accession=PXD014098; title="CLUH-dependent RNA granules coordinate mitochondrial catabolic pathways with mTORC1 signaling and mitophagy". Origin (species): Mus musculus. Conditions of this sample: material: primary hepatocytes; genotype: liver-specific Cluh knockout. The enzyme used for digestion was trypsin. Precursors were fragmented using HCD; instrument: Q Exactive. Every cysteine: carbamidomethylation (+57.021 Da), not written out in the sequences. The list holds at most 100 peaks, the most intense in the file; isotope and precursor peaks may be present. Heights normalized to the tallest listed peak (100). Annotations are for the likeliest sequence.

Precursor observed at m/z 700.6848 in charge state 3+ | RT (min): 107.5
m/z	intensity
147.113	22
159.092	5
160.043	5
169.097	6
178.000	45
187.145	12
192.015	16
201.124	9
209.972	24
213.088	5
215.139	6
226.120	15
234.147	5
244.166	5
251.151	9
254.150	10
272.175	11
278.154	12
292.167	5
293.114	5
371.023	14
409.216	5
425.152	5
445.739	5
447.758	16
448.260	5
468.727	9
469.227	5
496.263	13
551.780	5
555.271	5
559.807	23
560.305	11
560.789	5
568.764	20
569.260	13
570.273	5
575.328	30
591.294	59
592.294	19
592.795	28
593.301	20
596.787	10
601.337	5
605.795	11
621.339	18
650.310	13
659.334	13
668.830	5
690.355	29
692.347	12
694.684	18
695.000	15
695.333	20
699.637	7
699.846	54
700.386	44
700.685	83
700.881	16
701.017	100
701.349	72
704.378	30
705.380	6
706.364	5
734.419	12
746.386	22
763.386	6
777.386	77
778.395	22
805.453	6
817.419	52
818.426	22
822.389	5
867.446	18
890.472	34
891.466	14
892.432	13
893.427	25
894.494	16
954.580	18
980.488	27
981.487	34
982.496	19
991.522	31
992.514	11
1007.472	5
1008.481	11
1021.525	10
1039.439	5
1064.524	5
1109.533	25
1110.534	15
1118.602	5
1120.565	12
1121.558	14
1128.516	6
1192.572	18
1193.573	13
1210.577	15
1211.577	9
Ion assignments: y1 at 147.113, b7^2 at 409.216, y8^2 at 445.739, y9^2 at 496.263, y10-H2O^2 at 551.780, b9^2 at 555.271, y10^2 at 560.789, y5 at 575.328, b10-H2O^2 at 596.787, b10^2 at 605.795, y12-H2O^2 at 668.830, y6 at 690.355, parent-H2O^3 at 694.684, parent^3 at 700.685, parent^3 isotope at 701.017, parent^3 2nd isotope at 701.349, b6 at 746.386, y7 at 777.386, y7 isotope at 778.395, b7 at 817.419, b7 isotope at 818.426, y8 at 890.472, b8 at 980.488, y9 at 991.522, b9 at 1109.533, b9 isotope at 1110.534, y10 at 1120.565, b10-H2O at 1192.572, b10-H2O isotope at 1193.573, b10 at 1210.577, b10 isotope at 1211.577
Hits:
#1 FREIAEAYETLSDANSRK (0.99)
Modified residues: none; Molecular formula: C90H142N26O32; Mass error: +2.0 ppm; Bonds covered: 9 of 17; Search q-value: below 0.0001; From protein: DnaJ homolog subfamily B member 9 (Dnajb9, Q9QYI6); Location: 67-84; Organism: Mus musculus; Precursor neutral mass: 2099.033 Da